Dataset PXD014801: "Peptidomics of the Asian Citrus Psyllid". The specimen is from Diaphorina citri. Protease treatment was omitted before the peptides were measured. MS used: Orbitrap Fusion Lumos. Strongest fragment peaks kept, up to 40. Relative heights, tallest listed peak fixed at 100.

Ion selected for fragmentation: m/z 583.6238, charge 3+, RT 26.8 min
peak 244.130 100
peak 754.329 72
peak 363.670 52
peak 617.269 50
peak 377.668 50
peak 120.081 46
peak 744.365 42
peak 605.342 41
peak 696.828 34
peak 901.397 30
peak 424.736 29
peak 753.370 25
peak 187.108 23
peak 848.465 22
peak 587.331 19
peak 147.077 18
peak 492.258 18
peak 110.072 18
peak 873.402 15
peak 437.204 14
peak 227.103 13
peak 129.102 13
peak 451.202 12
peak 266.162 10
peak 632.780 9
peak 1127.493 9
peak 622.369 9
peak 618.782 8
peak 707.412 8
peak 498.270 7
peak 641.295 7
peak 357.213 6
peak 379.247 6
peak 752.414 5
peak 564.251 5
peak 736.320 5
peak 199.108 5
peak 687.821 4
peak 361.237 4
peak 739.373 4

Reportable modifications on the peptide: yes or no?
Yes, this peptide has cyclisation to pyroglutamate on the N-terminus.

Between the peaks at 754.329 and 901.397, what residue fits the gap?
A gap of 147.068 fits phenylalanine (F), residue mass 147.068.

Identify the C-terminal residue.
Q = glutamine.

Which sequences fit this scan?
1) [Gln->pyro-Glu]-QSRFDHFPEHKLPQ (confident, 99%)

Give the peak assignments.
110.072 = Imm-H, 120.081 = Imm-F, 147.077 = y1, 227.103 = y2-NH3, 244.130 = y2, 266.162 = internal HK, 357.213 = y3, 377.668 = b6++, 379.247 = internal HKL, 424.736 = y7++, 451.202 = b7++, 492.258 = internal PEHK, 498.270 = y8++, 564.251 = b9++, 605.342 = y5-NH3, 617.269 = b5, 622.369 = y5, 632.780 = b10++, 687.821 = b11-H2O++, 696.828 = b11++, 736.320 = b6-H2O, 744.365 = b12-H2O++, 753.370 = b12++, 754.329 = b6, 848.465 = y7, 873.402 = a7, 901.397 = b7, 1127.493 = b9

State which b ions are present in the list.
b5, b6, b7, b9, b10, b11 and b12.

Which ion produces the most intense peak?
At m/z 244.130: y2, corresponding to the last 2 residues (PQ), charge 1+.

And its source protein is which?
Magnesium-dependent phosphatase 1-like isoform X1 (LOC103515172, A0A1S4EIW7), residues 24 to 37; the same sequence is also encoded elsewhere (other genes: 1).